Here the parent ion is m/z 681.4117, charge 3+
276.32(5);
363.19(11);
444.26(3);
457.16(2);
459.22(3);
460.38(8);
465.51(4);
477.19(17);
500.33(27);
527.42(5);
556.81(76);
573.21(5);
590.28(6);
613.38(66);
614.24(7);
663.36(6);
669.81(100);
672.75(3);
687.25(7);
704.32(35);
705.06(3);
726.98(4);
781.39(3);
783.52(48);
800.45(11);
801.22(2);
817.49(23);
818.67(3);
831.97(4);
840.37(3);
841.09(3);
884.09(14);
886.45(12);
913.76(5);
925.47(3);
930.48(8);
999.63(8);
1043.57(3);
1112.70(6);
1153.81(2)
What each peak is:
m/z 669.81: b10^2
m/z 556.81: b8^2
m/z 613.38: b9^2
m/z 783.52: b12^2
m/z 704.32: y6
m/z 500.33: b7^2
m/z 817.49: y7
m/z 477.19: y4
m/z 884.09: b14^2
m/z 886.45: b6
m/z 800.45: y7-17
m/z 363.19: y3
m/z 999.63: b7
m/z 930.48: y8
m/z 687.25: y6-17
m/z 590.28: y5
m/z 1112.70: b8
m/z 527.42: b3
m/z 573.21: y5-17
m/z 726.98: b11^2
m/z 818.67: y7 M+1
m/z 1043.57: y9
m/z 459.22: y4-18
Candidate sequences:
- [TMT6plex]-ALLPFDILLLNLNSTR (99%)
Calculated monoisotopic mass: 2041.2139 Da
Error: -0.3 ppm
Matched intensity: 88%
Bonds covered: 10 of 15
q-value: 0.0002
Observed mass: 2041.213 Da

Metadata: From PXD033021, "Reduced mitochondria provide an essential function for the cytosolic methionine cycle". Taxon: Paratrimastix pyriformis. Sample details: material: cells; tmt channels: differential centrifugation subcellular fractions (LOPIT). Proteins were cut into peptides with trypsin. The fragmentation method was CID, and the measurements were made on Orbitrap Fusion. Fragment tolerance: 0.5 m/z.